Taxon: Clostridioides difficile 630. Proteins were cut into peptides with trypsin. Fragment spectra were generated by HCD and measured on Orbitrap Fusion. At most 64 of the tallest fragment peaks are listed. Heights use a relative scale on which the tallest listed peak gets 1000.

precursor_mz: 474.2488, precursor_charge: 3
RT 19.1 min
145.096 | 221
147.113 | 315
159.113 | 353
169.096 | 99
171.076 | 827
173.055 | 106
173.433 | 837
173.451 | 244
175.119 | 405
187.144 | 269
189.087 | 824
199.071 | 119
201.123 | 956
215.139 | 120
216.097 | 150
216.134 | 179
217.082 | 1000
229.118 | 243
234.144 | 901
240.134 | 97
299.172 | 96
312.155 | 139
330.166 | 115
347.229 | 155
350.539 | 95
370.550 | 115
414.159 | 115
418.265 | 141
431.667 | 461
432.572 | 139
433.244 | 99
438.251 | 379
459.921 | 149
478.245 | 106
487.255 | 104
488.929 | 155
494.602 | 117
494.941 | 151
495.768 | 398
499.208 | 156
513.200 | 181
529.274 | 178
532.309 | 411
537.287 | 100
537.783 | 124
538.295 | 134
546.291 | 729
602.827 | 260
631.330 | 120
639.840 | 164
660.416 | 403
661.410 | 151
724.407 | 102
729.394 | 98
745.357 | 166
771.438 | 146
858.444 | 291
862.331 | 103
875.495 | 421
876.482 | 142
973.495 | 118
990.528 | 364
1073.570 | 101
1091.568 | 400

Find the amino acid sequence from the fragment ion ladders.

Precursor (3+) at m/z 474.2488: neutral mass 1419.725 Da.

y ions in order from the C-terminus, measured from water plus a proton (19.018):
y1 147.113: +128.095 = K
y2 234.144: +87.031 = S
y3 347.229: +113.085 = L/I
y4 418.265: +71.036 = A
y5 532.309: +114.044 = N
y? 875.495: +343.186 = an unresolved gap
y? 990.528: +115.033 = D
y? 1091.568: +101.040 = T
What is left from the last y ion to MH+: 329.16 = an unresolved gap

For the b series, read from the N-terminus and start from a proton (1.007):
b2 217.082: +216.075 = a gap (could be C + L/I, or D + T, or E + S, in either order)
b3 330.166: +113.084 = L/I

Putting the steps together: [216.075]LTD[343.186]NALSK. This is not a full sequence. Mass does not tell L from I, so L stands for either.

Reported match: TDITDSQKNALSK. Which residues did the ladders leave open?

TD weighs 216.075, for the gap of 216.075.
SQK weighs 343.186, for the gap of 343.186.
Calculated mass 1419.721 Da; observed 1419.725 Da.

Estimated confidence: confident
Annotated peaks: 217.08 (b2); 201.12 (y4-NH3^2); 234.14 (y2); 189.09 (a2); 546.29 (y10^2); 875.50 (y8); 532.31 (y5); 1091.57 (y10); 495.77 (y9^2); 438.25 (y8^2); 990.53 (y9); 147.11 (y1); 187.14 (internal-IT-CO); 602.83 (y11^2); 229.12 (internal-DI); 216.13 (y2-H2O); 347.23 (y3); 216.10 (internal-SQ); 771.44 (y7-NH3); 418.27 (y4); 312.16 (b3-H2O); 215.14 (internal-IT); 199.07 (b2-H2O); 973.50 (y9-NH3); 330.17 (b3); 487.26 (y9-NH3^2); 537.29 (y10-H2O^2); 299.17 (internal-NAL)